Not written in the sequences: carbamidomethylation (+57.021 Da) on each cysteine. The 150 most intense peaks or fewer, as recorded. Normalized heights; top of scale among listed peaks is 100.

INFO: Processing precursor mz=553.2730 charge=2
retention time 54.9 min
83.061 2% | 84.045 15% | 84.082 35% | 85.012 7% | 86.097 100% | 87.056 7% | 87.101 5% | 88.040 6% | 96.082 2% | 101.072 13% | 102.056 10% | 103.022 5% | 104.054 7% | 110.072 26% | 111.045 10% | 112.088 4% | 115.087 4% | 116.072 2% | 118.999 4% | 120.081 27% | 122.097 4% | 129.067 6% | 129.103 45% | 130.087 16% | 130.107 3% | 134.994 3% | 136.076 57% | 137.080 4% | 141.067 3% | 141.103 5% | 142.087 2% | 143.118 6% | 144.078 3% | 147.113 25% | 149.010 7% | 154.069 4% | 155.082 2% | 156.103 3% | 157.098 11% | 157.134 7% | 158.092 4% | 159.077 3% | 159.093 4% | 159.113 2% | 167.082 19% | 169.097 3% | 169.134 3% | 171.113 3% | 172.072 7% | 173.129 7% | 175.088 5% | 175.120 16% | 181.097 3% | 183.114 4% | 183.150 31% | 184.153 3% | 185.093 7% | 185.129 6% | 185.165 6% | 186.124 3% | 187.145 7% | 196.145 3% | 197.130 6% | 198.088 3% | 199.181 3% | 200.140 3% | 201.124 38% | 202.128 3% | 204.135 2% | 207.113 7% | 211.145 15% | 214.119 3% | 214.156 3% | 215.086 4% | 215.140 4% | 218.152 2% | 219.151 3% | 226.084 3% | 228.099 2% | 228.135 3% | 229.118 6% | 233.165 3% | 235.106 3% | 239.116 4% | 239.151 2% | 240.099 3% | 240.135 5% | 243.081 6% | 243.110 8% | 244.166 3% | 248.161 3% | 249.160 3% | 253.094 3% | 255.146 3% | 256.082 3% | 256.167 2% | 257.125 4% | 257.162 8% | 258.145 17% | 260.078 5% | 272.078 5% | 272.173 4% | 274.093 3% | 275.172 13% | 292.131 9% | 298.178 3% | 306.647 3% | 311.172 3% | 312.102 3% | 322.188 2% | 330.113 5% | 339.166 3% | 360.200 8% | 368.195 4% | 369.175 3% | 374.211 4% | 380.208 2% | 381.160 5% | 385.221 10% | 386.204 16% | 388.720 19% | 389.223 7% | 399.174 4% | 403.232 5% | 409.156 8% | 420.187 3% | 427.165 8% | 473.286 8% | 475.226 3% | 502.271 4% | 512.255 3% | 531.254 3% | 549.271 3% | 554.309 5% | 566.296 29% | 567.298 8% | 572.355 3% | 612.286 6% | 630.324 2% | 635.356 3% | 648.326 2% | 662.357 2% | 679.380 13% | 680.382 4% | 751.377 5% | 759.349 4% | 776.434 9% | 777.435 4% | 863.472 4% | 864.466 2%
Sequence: [Gln->pyro-Glu]-QMSPLYQQK [0.99]
PTMs: cyclisation to pyroglutamate on the N-terminus
Molecular formula: C49H76N12O15S
Calculated mass: 1104.5274 Da
Mass error: +3.7 ppm
Matched intensity: 48%
Bonds covered: 7 of 8
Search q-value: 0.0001
Assignments: a(1)+ (84.045); K-NH3 immonium (84.082); L/I immonium (86.097); L/I immonium isotope (87.101); Q immonium (101.072); M immonium (104.054); y(1)-H2O+ (129.103); y(1)-NH3+ (130.087); y(1)-H2O+ isotope (130.107); Y immonium (136.076); Y immonium isotope (137.080); y(1)+ (147.113); a(2)+ (215.086); b(2)+ (243.081); y(2)-H2O+ (257.162); y(2)-NH3+ (258.145); y(2)+ (275.172); int. SPL (298.178); b(3)-H2O+ (312.102); b(3)+ (330.113); int. PLY (374.211); y(6)-NH3++ (380.208); y(3)-H2O+ (385.221); y(3)-NH3+ (386.204); y(6)++ (388.720); y(6)++ isotope (389.223); a(4)+ (399.174); y(3)+ (403.232); b(4)-H2O+ (409.156); int. YQQ (420.187); b(4)+ (427.165); int. PLYQ (502.271); y(4)-NH3+ (549.271); y(4)+ (566.296); y(4)+ isotope (567.298); int. PLYQQ (630.324); y(5)-NH3+ (662.357); y(5)+ (679.380); y(5)+ isotope (680.382); y(6)+ (776.434); y(6)+ isotope (777.435); y(7)+ (863.472)

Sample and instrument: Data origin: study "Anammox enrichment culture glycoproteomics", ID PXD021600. The study covers Candidatus Kuenenia stuttgartensis and Candidatus Brocadia sapporoensis. The study characterises the surface-layer protein glycosylation of anammox bacteria, mainly Ca. Kuenenia stuttgartiensis, using a new untargeted glycoproteomics approach that bins glycan masses from high-resolution shotgun proteomics data. Enrichment culture biomass and a gel-isolated putative surface-layer protein of Ca. Brocadia sapporoensis were analysed. Recorded for this sample: material: enrichment culture biomass. Proteins were subjected to digestion with trypsin. Peptides were fragmented with HCD and the spectra were recorded on Q Exactive.